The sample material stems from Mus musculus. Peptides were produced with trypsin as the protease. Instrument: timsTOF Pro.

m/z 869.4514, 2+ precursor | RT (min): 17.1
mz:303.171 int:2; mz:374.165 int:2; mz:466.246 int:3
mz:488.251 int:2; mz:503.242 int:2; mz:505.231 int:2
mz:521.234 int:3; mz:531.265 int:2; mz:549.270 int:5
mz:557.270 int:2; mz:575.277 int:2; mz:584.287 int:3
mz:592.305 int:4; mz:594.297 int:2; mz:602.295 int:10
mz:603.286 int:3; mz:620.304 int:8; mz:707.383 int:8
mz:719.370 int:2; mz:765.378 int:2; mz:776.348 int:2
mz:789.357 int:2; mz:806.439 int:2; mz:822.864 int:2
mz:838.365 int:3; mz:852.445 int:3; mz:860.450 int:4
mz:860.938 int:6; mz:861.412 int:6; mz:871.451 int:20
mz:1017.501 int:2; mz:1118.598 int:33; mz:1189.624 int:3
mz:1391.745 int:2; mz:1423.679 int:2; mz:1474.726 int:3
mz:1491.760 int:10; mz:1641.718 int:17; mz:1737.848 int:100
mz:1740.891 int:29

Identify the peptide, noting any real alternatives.
VFTNSAPNTVLQYQR, 99%

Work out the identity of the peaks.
{"1118.598": "y9", "1491.760": "y13", "602.295": "b6-H2O", "707.383": "y5", "620.304": "b6", "860.938": "precursor-NH3^2", "549.270": "b5", "592.305": "a6", "860.450": "precursor-H2O^2", "1189.624": "y10", "466.246": "y3", "1474.726": "y13-NH3", "603.286": "b6-NH3", "594.297": "y4", "806.439": "y6", "374.165": "internal TNSA", "531.265": "b5-H2O"}

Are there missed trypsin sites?
No site was missed.

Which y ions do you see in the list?
y3, y4, y5, y6, y9, y10 and y13.